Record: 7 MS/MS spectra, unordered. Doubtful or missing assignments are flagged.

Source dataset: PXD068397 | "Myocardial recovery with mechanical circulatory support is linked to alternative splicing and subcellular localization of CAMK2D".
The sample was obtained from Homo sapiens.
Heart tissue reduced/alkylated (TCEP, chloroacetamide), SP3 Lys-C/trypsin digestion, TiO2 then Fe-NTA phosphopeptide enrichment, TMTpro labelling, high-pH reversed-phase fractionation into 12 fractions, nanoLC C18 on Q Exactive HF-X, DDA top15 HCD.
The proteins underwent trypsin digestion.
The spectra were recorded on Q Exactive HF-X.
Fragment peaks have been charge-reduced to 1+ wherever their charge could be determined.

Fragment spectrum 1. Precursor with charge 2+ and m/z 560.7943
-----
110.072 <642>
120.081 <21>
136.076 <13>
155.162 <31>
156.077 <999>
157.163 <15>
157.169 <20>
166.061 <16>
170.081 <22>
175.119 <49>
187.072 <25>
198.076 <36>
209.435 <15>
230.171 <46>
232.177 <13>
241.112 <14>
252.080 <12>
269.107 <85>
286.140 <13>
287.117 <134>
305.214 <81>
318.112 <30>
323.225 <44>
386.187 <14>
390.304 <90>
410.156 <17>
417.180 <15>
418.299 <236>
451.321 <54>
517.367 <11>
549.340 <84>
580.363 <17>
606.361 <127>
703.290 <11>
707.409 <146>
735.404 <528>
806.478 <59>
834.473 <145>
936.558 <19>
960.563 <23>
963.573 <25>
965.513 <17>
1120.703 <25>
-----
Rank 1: [TMTpro]-IMGEVMH
Confidence: almost certain, 99%
Also possible: nothing close
Formula: C42[13C]7H82N10[15N]2O13S2
Error: -0.1 ppm
Matched intensity: 86%
Residues the ladder does not order: none
Assigned peaks:
156.077 → y1 +H
287.117 → y2 +M
386.187 → y3 +V
703.290 → y6 +MGE
418.299 → b1 +[TMTpro]-I
549.340 → b2 +M
606.361 → b3 +G
735.404 → b4 +E
834.473 → b5 +V
965.513 → b6 +M
269.107 → y2-H2O
390.304 → a1
707.409 → a4
806.478 → a5
187.072 → GE internal
286.140 → GEV internal
318.112 → MGE internal
417.180 → MGEV internal
110.072 → immonium H
305.214 → tag ion

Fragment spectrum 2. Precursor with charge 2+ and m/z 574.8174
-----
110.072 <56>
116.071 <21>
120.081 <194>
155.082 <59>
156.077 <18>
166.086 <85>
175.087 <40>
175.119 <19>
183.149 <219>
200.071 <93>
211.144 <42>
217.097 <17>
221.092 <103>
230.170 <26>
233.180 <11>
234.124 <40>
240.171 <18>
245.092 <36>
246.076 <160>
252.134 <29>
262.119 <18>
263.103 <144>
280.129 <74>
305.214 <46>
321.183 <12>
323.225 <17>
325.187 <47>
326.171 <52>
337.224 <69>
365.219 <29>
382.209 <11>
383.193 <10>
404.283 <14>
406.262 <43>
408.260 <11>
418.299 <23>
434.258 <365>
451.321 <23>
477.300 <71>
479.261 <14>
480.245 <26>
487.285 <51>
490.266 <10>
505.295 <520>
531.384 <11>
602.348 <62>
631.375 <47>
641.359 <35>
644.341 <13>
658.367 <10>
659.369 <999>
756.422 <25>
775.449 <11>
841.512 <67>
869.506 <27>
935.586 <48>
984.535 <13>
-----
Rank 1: [TMTpro]-EAPGPINF
Confidence: almost certain, 99%
Also possible: nothing close
Formula: C47[13C]7H82N10[15N]2O15
Error: +0.4 ppm
Matched intensity: 77%
Residues the ladder does not order: none
Assigned peaks:
166.086 → y1 +F
280.129 → y2 +N
490.266 → y4 +PI
644.341 → y6 +PG
434.258 → b1 +[TMTpro]-E
505.295 → b2 +A
602.348 → b3 +P
659.369 → b4 +G
756.422 → b5 +P
869.506 → b6 +I
262.119 → y2-H2O
263.103 → y2-NH3
487.285 → b2-H2O
641.359 → b4-H2O
406.262 → a1
477.300 → a2
631.375 → a4
841.512 → a6
155.082 → PG internal
183.149 → PI-CO internal
211.144 → PI internal
252.134 → PGP internal
325.187 → PIN internal
365.219 → PGPI internal
382.209 → GPIN internal
479.261 → PGPIN internal
120.081 → immonium F
305.214 → tag ion

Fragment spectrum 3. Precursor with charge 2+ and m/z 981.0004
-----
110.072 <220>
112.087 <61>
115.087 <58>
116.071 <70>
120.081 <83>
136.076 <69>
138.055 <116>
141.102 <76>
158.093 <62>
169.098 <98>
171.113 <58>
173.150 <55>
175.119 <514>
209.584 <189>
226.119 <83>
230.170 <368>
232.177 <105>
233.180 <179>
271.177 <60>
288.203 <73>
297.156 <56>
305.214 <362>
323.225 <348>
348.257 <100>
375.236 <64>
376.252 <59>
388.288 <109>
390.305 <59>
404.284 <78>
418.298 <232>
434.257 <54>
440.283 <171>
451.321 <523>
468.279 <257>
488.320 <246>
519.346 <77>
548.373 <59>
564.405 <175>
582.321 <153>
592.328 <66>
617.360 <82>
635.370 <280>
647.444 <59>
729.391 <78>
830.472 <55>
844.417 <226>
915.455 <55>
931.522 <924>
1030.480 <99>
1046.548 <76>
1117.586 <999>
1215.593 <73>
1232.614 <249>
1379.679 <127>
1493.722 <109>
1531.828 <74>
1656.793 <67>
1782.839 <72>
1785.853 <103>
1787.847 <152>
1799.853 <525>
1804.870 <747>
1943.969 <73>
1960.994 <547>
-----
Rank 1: [TMTpro]-YNFN[Deamidated]ADTNVELSLR
Confidence: almost certain, 99%
Also possible: nothing close
Formula: C80[13C]7H134N20[15N]2O29
Error: -0.0 ppm
Matched intensity: 50%
Residues the ladder does not order: N8-V9
Assigned peaks:
175.119 → y1 +R
288.203 → y2 +L
375.236 → y3 +S
488.320 → y4 +L
617.360 → y5 +E
830.472 → y7 +NV
931.522 → y8 +T
1046.548 → y9 +D
1117.586 → y10 +A
1232.614 → y11 +N[Deamidated]
1379.679 → y12 +F
1493.722 → y13 +N
468.279 → b1 +[TMTpro]-Y
582.321 → b2 +N
729.391 → b3 +F
844.417 → b4 +N[Deamidated]
915.455 → b5 +A
1030.480 → b6 +D
158.093 → y1-NH3
271.177 → y2-NH3
1215.593 → y11-NH3
440.283 → a1
1960.994 → parent
112.087 → immonium R-NH3
120.081 → immonium F
136.076 → immonium Y
305.214 → tag ion

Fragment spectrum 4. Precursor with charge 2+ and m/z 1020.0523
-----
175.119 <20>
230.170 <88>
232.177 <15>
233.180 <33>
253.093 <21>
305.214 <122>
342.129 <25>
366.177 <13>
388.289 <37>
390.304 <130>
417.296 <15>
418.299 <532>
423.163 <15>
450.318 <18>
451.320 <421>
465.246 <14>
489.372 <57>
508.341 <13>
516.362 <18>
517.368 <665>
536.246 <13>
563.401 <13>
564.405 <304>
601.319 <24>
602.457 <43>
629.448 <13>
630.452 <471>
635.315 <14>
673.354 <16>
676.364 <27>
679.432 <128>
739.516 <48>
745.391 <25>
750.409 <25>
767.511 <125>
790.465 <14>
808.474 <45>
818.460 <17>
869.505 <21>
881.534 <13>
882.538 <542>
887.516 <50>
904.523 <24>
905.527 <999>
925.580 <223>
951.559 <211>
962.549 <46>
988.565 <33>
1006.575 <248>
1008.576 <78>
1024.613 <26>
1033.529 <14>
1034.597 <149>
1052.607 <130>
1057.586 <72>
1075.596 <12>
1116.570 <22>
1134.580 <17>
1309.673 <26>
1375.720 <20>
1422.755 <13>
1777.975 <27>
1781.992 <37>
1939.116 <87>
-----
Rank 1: [+304.2071]-LVIHDC[+47.9847]TPEDIK[+304.2071]
Confidence: about even, 40%
Also possible: nothing close
Assigned peaks:
451.320 → y1 +K[+304.2071]
564.405 → y2 +I
679.432 → y3 +D
808.474 → y4 +E
905.527 → y5 +P
1006.575 → y6 +T
418.299 → b1 +[+304.2071]-L
517.368 → b2 +V
630.452 → b3 +I
767.511 → b4 +H
882.538 → b5 +D
1033.529 → b6 +C[+47.9847]
1134.580 → b7 +T
790.465 → y4-H2O
887.516 → y5-H2O
988.565 → y6-H2O
1116.570 → b7-H2O
390.304 → a1
489.372 → a2
602.457 → a3
739.516 → a4
253.093 → HD internal
342.129 → PED internal
366.177 → IHD internal
465.246 → VIHD internal
305.214 → tag ion

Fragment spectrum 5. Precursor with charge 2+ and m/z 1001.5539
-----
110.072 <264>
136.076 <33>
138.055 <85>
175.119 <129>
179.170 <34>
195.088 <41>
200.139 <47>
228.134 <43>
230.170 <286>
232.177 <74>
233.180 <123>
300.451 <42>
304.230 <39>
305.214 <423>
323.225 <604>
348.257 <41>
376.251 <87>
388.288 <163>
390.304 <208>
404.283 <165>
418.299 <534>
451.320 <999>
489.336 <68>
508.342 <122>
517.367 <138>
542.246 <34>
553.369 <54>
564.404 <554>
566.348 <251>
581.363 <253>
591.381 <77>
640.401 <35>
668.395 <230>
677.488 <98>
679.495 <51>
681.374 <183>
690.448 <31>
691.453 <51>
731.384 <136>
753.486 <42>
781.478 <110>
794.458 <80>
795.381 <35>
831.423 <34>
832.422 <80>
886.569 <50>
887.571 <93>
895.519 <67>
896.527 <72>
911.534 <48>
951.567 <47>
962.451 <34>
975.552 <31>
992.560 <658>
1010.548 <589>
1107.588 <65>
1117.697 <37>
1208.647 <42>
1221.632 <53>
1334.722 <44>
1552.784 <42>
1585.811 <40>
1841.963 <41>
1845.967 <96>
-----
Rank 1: [TMTpro]-LYSLNDPTLN[Deamidated]DK[TMTpro]
Confidence: almost certain, 99%
Also possible: nothing close
Formula: C77[13C]14H146N16[15N]4O29
Error: +0.8 ppm
Matched intensity: 54%
Residues the ladder does not order: P7-T8
Assigned peaks:
451.320 → y1 +K[TMTpro]
566.348 → y2 +D
681.374 → y3 +N[Deamidated]
794.458 → y4 +L
992.560 → y6 +PT
1221.632 → y8 +ND
1334.722 → y9 +L
418.299 → b1 +[TMTpro]-L
581.363 → b2 +Y
668.395 → b3 +S
781.478 → b4 +L
895.519 → b5 +N
1010.548 → b6 +D
1208.647 → b8 +PT
390.304 → a1
553.369 → a2
640.401 → a3
753.486 → a4
200.139 → LN-CO internal
228.134 → LN internal
542.246 → PTLN[Deamidated]D internal
136.076 → immonium Y
305.214 → tag ion
896.527 → b5 isotope

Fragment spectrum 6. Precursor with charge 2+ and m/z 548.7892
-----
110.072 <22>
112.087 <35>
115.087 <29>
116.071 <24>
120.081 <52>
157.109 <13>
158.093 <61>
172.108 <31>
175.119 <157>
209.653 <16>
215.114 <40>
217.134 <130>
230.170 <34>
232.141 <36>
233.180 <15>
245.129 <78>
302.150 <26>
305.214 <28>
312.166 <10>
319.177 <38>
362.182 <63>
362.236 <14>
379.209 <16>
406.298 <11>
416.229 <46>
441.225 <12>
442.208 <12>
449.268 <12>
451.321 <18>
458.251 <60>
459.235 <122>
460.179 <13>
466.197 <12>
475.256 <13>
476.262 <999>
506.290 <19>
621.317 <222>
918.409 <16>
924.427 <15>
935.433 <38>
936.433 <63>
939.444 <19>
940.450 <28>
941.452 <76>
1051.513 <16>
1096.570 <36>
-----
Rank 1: [TMTpro]-GSGDPFGR
Confidence: almost certain, 99%
Also possible: nothing close
Formula: C41[13C]7H74N12[15N]2O15
Error: +0.4 ppm
Matched intensity: 78%
Residues the ladder does not order: none
Assigned peaks:
175.119 → y1 +R
232.141 → y2 +G
379.209 → y3 +F
476.262 → y4 +P
362.236 → b1 +[TMTpro]-G
449.268 → b2 +S
506.290 → b3 +G
621.317 → b4 +D
157.109 → y1-H2O
158.093 → y1-NH3
215.114 → y2-NH3
362.182 → y3-NH3
458.251 → y4-H2O
459.235 → y4-NH3
1096.570 → parent
217.134 → PF-CO internal
245.129 → PF internal
302.150 → PFG internal
112.087 → immonium R-NH3
120.081 → immonium F
305.214 → tag ion

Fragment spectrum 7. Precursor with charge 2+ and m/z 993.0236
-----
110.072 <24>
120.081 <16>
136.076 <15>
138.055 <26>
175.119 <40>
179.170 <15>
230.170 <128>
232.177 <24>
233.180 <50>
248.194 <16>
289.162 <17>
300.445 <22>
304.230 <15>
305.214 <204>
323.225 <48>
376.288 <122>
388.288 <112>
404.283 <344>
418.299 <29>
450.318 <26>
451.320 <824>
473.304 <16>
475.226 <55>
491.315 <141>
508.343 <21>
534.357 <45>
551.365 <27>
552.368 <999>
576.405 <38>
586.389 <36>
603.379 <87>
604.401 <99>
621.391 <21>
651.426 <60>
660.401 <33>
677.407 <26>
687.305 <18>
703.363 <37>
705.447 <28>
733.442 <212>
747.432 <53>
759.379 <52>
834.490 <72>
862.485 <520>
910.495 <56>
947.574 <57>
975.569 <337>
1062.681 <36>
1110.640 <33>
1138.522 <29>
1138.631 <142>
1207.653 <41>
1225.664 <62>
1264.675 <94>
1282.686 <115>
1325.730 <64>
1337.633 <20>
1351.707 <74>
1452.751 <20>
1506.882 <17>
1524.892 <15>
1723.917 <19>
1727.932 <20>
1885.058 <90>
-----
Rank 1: [+304.2071]-VSLEEIYSGC[+47.9847]TK[+304.2071]
Confidence: about even, 40%
Also possible: nothing close
Assigned peaks:
451.320 → y1 +K[+304.2071]
552.368 → y2 +T
703.363 → y3 +C[+47.9847]
404.283 → b1 +[+304.2071]-V
491.315 → b2 +S
604.401 → b3 +L
733.442 → b4 +E
862.485 → b5 +E
975.569 → b6 +I
1138.631 → b7 +Y
1225.664 → b8 +S
1282.686 → b9 +G
534.357 → y2-H2O
473.304 → b2-H2O
586.389 → b3-H2O
1207.653 → b8-H2O
1264.675 → b9-H2O
376.288 → a1
576.405 → a3
705.447 → a4
834.490 → a5
947.574 → a6
1110.640 → a7
136.076 → immonium Y
305.214 → tag ion